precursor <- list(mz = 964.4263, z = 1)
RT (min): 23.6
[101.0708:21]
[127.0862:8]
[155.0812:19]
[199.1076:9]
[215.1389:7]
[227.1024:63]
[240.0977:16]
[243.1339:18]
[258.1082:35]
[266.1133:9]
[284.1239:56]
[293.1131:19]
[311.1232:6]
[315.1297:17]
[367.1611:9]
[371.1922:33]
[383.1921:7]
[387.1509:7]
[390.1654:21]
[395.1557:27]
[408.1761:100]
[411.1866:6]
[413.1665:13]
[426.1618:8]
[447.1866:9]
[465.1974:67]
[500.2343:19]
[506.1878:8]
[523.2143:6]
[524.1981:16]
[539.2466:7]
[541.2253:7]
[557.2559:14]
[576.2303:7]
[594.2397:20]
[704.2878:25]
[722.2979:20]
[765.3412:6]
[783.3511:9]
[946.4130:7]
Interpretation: IEQEGPEY
Posterior probability: 0.99
Modifications: none
Elemental formula: C42H61N9O17
Monoisotopic mass: 963.4185 Da
Intensity explained: 88%
Neutral mass: 963.419 Da
Order taken from the database: I1-E2
Peaks accounted for: 101.07 (immonium Q), 127.09 (internal GP-CO), 155.08 (internal GP), 199.11 (internal PE-CO), 215.14 (a2), 227.10 (internal PE), 240.10 (internal EQ-H2O), 243.13 (b2), 258.11 (internal EQ), 266.11 (internal EGP-H2O), 284.12 (internal EGP), 293.11 (y2-H2O), 311.12 (y2), 315.13 (internal QEG), 371.19 (b3), 387.15 (internal EQE), 390.17 (y3-H2O), 408.18 (y3), 413.17 (internal EGPE), 447.19 (y4-H2O), 465.20 (y4), 500.23 (b4), 539.25 (b5-H2O), 557.26 (b5), 576.23 (y5-H2O), 594.24 (y5), 704.29 (y6-H2O), 722.30 (y6), 765.34 (b7-H2O), 783.35 (b7), 946.41 (parent-H2O)

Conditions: The sample comes from Homo sapiens. Sample conditions: strain: LP-1; material: cell line MHC class I immunopeptides; extract: sequential acetonitrile elution (mix). No digest: the peptides were measured without adding a protease. Fragmentation was carried out by HCD, with Q Exactive as the instrument.